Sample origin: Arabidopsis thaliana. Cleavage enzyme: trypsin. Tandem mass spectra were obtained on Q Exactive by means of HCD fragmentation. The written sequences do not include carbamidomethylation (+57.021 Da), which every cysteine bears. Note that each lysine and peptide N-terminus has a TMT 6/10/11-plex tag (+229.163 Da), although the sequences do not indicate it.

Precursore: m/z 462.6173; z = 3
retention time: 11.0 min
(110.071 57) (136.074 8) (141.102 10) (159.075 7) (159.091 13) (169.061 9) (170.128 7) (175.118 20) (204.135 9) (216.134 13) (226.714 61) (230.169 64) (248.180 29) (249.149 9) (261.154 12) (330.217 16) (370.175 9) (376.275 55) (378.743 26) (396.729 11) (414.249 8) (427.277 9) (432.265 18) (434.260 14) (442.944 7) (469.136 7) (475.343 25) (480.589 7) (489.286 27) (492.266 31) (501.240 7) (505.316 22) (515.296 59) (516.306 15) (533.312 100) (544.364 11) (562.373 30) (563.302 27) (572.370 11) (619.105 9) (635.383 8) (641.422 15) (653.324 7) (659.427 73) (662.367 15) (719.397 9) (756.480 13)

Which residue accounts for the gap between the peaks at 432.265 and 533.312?
The gap amounts to 101.047; the matching residue is threonine (T) at residue mass 101.048.

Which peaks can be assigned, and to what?
376.275 = y1; 475.343 = y2; 562.373 = y3; 659.427 = y4; 330.217 = y4++; 756.480 = y5; 378.743 = y5++; 432.265 = b2; 533.312 = b3; 544.364 = y3-H2O; 641.422 = y4-H2O; 515.296 = b3-H2O; 505.316 = a3; 230.169 = cleaved tag; 516.306 = b3-H2O isotope

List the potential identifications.
TTTPPPSVK
Reliability: secure

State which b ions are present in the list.
b2 and b3.

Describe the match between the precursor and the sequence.
m/z (calc) = 462.6183; error = -2.2 ppm.

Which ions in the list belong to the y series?
y1, y2, y3, y4 and y5.